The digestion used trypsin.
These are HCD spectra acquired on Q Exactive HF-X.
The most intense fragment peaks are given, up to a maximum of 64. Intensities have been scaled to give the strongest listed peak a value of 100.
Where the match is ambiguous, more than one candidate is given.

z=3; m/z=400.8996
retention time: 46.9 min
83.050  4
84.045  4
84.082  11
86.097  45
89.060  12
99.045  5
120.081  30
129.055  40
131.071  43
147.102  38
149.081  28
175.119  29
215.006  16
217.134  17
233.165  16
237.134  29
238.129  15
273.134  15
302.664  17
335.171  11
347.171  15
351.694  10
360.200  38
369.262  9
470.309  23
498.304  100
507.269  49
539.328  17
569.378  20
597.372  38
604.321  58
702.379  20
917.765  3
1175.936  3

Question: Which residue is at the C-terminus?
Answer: Arginine (R)

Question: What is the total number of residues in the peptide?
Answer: 10 residues in total.

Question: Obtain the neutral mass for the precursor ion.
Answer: A neutral mass of 1199.677 Da follows from (m/z − 1.00728) × 3.

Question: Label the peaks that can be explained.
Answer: 175.119 y1 +R | 360.200 y3 +NA | 507.269 y4 +F | 604.321 y5 +P | 302.664 y5++ | 369.262 b3 +LRV | 498.304 b4 +E | 597.372 b5 +V | 470.309 a4 | 569.378 a5 | 84.045 imm E-H2O | 86.097 imm L/I | 120.081 imm F

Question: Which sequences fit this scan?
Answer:
* LRVEVPFNAR, 99%

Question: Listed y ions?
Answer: y1, y3, y4 and y5.

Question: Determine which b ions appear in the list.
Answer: b3, b4 and b5.

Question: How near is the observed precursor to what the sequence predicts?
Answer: Theoretical m/z = 400.8998, thus error = -0.4 ppm.